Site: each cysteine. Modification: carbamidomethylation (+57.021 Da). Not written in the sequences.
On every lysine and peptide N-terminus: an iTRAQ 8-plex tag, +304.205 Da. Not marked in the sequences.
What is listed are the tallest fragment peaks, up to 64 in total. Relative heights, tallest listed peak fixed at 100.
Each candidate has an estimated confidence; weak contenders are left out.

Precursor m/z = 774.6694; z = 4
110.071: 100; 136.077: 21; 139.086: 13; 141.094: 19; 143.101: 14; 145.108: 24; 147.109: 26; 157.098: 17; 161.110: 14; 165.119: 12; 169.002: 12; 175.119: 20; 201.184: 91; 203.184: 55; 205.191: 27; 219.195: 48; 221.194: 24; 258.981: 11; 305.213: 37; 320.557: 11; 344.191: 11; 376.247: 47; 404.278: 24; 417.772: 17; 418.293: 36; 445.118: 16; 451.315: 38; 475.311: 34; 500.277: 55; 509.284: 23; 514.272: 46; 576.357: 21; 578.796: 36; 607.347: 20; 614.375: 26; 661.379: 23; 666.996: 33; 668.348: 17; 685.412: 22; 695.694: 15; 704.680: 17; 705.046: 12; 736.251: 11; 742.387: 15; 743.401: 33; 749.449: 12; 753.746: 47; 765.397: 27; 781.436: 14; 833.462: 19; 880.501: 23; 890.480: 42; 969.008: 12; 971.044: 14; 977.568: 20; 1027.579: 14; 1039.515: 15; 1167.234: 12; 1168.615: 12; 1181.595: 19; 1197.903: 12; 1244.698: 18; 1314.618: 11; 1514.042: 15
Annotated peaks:
451.32  y1+
614.38  y2+
685.41  y3+
376.25  b1+
475.31  b2+
576.36  b3+
833.46  b5+
890.48  b6+
514.27  b7++
578.80  b8++
667.00  b15+++
704.68  b16+++
742.39  b17+++
110.07  H immonium
136.08  Y immonium
305.21  intact tag
Sequence: AVTEQGHELSNEERNLLSVAYK (99%)
Error: -0.8 ppm | Bonds covered: 13 of 21 | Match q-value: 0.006 | Protein: 14-3-3 protein beta/alpha (Ywhab, P35213) | Protein positions: 30-51 | Order taken from the database: E4-Q5, L9-N15, S18-V19

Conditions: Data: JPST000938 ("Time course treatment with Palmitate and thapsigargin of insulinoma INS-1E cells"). Material from Rattus rattus was analysed. Sample details: material: INS-1E insulinoma cells; strain: INS-1E. Digestion of the proteins employed trypsin. Peptides were fragmented with HCD and the spectra were recorded on LTQ Orbitrap Velos.